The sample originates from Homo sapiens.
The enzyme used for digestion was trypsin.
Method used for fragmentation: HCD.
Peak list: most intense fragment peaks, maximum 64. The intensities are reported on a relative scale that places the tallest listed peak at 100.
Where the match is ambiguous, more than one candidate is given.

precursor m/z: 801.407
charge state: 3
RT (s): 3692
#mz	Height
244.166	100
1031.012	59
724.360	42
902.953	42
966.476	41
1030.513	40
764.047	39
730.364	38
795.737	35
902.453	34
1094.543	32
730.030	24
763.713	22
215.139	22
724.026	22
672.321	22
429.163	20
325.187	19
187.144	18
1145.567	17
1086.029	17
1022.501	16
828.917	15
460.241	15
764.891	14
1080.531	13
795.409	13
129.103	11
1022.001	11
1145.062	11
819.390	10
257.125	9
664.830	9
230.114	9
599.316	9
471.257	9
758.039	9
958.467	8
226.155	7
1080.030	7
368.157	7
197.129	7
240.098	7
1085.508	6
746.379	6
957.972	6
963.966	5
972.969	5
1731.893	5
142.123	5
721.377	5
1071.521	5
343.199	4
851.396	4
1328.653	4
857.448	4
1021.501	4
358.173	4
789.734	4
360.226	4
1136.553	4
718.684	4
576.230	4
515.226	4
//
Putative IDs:
  ITQQQFQSIYAKFFPDTDPK (confidence 99%)
Mods: none | Matched intensity: 82% | Bond coverage: 14 of 19 | Source protein: Recoverin (RCVRN, P35243) | Location: 44-63 | Protein's organism: Homo sapiens | Order taken from the database: Y10-A11, K12-F13, P15-D16, T17-D18, P19-K20
Matched peaks: y1-H2O 129.103, a2 187.144, b2-H2O 197.129, b2 215.139, y2-H2O 226.155, internal-TQ 230.114, y2 244.166, internal-QQ 257.125, b3-H2O 325.187, b3 343.199, internal-TQQ 358.173, internal-PDTD 429.163, y4 460.241, b4 471.257, b5 599.316, y11^2+ 664.830, y6 672.321, y12^2+ 721.377, y18^3+ 730.030, y18^3+ M+1 730.364, b6 746.379, y19^3+ 763.713, y19^3+ M+1 764.047, y13^2+ 764.891, parent-H2O^3+ 795.409, parent-NH3^3+ 795.737, y7 819.390, y14^2+ 828.917, y15^2+ 902.453, y15^2+ M+1 902.953, y16-NH3^2+ 957.972, y16-NH3^2+ M+1 958.467, y17-H2O^2+ 1021.501, y17-NH3^2+ 1022.001, y17-NH3^2+ M+1 1022.501, y17^2+ 1030.513, y17^2+ M+1 1031.012, b18-NH3^2+ 1071.521, b18^2+ 1080.030, b18^2+ M+1 1080.531, y18-NH3^2+ 1086.029, y9 1094.543, y19-NH3^2+ 1136.553, y19^2+ 1145.062, y19^2+ M+1 1145.567, y11 1328.653